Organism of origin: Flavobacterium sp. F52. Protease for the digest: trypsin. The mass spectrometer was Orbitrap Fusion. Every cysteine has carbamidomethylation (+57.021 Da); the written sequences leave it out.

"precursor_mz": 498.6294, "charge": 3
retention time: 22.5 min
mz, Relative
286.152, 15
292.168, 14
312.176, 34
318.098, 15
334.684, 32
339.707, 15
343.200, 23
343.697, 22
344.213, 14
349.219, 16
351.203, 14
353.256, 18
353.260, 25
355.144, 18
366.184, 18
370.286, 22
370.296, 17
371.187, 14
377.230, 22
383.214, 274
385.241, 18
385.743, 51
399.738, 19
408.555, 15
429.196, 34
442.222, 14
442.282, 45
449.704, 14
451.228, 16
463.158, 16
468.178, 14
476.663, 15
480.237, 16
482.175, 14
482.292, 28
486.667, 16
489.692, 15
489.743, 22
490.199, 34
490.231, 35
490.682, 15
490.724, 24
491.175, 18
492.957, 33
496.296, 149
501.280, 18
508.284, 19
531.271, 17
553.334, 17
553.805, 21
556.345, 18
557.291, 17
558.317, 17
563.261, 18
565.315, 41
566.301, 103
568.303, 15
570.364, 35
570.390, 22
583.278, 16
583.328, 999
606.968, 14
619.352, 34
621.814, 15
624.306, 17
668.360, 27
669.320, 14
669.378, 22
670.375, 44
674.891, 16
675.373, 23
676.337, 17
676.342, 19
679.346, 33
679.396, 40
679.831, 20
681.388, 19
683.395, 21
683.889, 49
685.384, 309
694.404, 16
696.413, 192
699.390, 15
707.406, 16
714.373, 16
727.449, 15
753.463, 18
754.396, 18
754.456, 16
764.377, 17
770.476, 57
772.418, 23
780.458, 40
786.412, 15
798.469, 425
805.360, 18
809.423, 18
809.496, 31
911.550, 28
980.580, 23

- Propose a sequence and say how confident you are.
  {"KKLEADLISIAHR": 0.99}

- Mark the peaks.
  583.328 y5
798.469 b7
685.384 b6
383.214 y3
696.413 y6
496.296 y4
566.301 y5-17
770.476 a7
565.315 y5-18
780.458 b7-18
570.364 b5
312.176 y2
619.352 y11^2
429.196 int(LEAD)
492.957 parent-17^3
334.684 b6-17^2
809.496 y7
482.292 b4-17
911.550 b8
668.360 b6-17
980.580 b9-18
343.200 b6^2
683.395 y12^2
553.805 y10-18^2
399.738 b7^2
353.256 b3-17
385.241 int(ISIA)
366.184 y3-17
553.334 b5-17
339.707 y6-18^2
292.168 y5^2

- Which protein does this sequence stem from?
  Uncharacterized protein (BB050_01936, A0AAC9CZZ7, Flavobacterium anhuiense), residues 3 to 15 (other genes whose proteins hold it: 2).

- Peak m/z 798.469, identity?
  For m/z 798.469, the assignment is b7: the first 7 residues (KKLEADL), charge 1+.